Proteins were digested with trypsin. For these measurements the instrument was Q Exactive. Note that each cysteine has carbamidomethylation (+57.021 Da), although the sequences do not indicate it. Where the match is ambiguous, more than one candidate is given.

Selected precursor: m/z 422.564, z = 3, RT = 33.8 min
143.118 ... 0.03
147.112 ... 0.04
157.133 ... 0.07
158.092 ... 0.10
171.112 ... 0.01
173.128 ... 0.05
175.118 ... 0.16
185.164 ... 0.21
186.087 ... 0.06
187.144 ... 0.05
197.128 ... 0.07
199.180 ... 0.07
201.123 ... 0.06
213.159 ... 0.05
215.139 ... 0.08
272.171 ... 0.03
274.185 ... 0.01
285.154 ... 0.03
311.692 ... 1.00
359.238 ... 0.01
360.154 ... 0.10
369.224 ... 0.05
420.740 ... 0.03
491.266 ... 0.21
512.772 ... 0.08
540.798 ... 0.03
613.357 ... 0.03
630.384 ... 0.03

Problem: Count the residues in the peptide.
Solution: A total of 11 residues.

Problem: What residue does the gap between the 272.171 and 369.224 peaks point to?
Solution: The peaks are 97.053 apart, matching proline (P) with residue mass 97.053.

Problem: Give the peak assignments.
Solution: 175.12 y_1; 272.17 y_2; 369.22 y_3; 311.69 y_5(2+); 491.27 y_8(2+); 540.80 y_9(2+); 186.09 b_2; 285.15 b_3; 158.09 a_2; 143.12 int. AV-28; 171.11 int. AV; 197.13 int. VP; 360.15 int. PFD

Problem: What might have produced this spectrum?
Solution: NAVPFDPRPPR [0.99]

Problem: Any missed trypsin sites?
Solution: It has none.

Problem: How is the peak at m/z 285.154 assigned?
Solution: It is b_3 at m/z 285.154: the first 3 residues (NAV), charge 1+.

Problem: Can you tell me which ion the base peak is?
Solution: m/z 311.692 is identified as y_5(2+), representing the last 5 residues (PRPPR), charge 2+.